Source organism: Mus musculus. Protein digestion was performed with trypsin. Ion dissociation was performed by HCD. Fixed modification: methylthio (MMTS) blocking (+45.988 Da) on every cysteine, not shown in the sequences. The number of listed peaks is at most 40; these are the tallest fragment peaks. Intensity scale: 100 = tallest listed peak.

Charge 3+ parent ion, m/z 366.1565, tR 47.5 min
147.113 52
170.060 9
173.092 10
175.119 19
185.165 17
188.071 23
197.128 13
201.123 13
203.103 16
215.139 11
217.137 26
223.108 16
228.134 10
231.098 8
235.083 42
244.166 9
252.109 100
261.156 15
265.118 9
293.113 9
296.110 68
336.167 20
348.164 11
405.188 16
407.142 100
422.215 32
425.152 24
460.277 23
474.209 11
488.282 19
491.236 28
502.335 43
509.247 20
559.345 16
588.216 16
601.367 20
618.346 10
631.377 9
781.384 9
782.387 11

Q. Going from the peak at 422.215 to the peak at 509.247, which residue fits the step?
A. Difference 87.032, in line with serine (S) (residue mass 87.032).

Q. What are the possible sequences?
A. NHLGSYECK
P(correct): 99%
Competing matches: none

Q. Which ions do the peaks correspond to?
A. y1 at 147.11; b2-NH3 at 235.08; b2 at 252.11; int YE-CO at 265.12; int YE at 293.11; y2 at 296.11; b3-NH3 at 348.16; b4-NH3 at 405.19; y3-H2O at 407.14; b4 at 422.22; y3 at 425.15; b5-H2O at 491.24; b5 at 509.25; y4 at 588.22

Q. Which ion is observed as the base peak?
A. The ion y3-H2O accounts for m/z 407.142: the last 3 residues (ECK), charge 1+ after loss of water.

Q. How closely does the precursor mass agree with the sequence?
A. Calc. m/z 366.1565, error -0.1 ppm.

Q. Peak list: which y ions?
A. y1, y2, y3 and y4.

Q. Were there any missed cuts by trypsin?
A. Zero.